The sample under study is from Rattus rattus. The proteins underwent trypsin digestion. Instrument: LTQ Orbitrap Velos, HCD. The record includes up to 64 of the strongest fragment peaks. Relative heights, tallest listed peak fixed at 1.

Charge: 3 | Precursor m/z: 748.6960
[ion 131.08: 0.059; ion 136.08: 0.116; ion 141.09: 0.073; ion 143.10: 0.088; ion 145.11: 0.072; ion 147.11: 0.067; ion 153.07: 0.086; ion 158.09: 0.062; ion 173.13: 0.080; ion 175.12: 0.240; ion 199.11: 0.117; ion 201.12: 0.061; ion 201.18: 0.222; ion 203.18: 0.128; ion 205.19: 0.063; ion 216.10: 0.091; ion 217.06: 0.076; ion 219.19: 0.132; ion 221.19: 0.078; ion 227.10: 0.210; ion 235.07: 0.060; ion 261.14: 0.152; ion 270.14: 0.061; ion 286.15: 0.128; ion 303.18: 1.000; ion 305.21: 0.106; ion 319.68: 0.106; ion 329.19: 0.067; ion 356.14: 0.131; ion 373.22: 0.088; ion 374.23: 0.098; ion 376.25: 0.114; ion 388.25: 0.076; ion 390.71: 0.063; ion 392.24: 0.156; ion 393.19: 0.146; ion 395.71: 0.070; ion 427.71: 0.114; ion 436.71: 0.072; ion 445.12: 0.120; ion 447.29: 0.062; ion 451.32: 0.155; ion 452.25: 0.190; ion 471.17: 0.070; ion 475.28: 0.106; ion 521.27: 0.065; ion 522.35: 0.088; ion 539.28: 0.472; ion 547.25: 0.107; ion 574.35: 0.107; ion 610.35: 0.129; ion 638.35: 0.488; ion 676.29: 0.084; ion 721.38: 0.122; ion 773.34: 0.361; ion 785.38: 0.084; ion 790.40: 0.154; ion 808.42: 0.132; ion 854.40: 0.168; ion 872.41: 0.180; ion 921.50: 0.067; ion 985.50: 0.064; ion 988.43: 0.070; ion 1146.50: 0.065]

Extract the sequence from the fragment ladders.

The 3+ precursor ion, m/z 748.6960, has neutral mass 2243.066 Da.

The y series is read from the C-terminus and starts from water plus a proton (19.018):
y1 175.12: +156.10 = R
y2 303.18: +128.06 = Q
y4 547.25: +244.07 = a mass that would fit D + E, or M(+15.99) + P
y5 676.29: +129.04 = E
y6 773.34: +97.05 = P
y8 988.43: +215.09 = a mass that would fit N + T, or Q + S
y10 1146.50: +158.07 = a mass that would fit A + S, or G + T
Whole peptide (MH+) minus the last y ion: 1097.57 = a gap of unknown composition

b ions read from the N-terminal end; the starting point is a proton (1.007):
b1 392.24: +391.23 = S with the terminal +304.21
b2 539.28: +147.04 = M(+15.99)
b3 638.35: +99.07 = V
b4 785.38: +147.03 = M(+15.99)
b5 872.41: +87.03 = S
b6 985.50: +113.09 = L/I

b 985.50 plus y 1146.50 differs from the neutral mass plus two protons by 113.08 = L/I

Reading, N- to C-terminus: (itraq8)-SM(ox)VM(ox)SLL(158.07 Da)(215.09 Da)PE(244.07 Da)QR (unresolved stretches are given as masses). Leu and Ile weigh the same, so both are written L.

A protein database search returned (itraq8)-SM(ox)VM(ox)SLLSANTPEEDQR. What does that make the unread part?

SA accounts for the 158.07 gap (calc. 158.069).
NT accounts for the 215.09 gap (calc. 215.091).
ED accounts for the 244.07 gap (calc. 244.070).
Peptide mass: 2243.072 Da (calculated).

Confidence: high
Fragment annotation: [(158.09, "y(1)-NH3+"), (173.13, "internal SL-CO"), (175.12, "y(1)+"), (199.11, "internal TP"), (201.12, "internal SL"), (216.10, "internal NT"), (217.06, "internal M(ox)S-H2O"), (227.10, "internal PE"), (235.07, "internal M(ox)S"), (286.15, "y(2)-NH3+"), (303.18, "y(2)+"), (305.21, "tag ion"), (356.14, "internal PEE"), (392.24, "b(1)+"), (471.17, "internal PEED"), (475.28, "b(2)-CH4SO+"), (521.27, "b(2)-H2O+"), (539.28, "b(2)+"), (547.25, "y(4)+"), (574.35, "b(3)-CH4SO+"), (610.35, "a(3)+"), (638.35, "b(3)+"), (676.29, "y(5)+"), (721.38, "b(4)-CH4SO+"), (773.34, "y(6)+"), (785.38, "b(4)+"), (808.42, "b(5)-CH4SO+"), (854.40, "b(5)-H2O+"), (872.41, "b(5)+"), (921.50, "b(6)-CH4SO+"), (985.50, "b(6)+"), (988.43, "y(8)+"), (1146.50, "y(10)+")]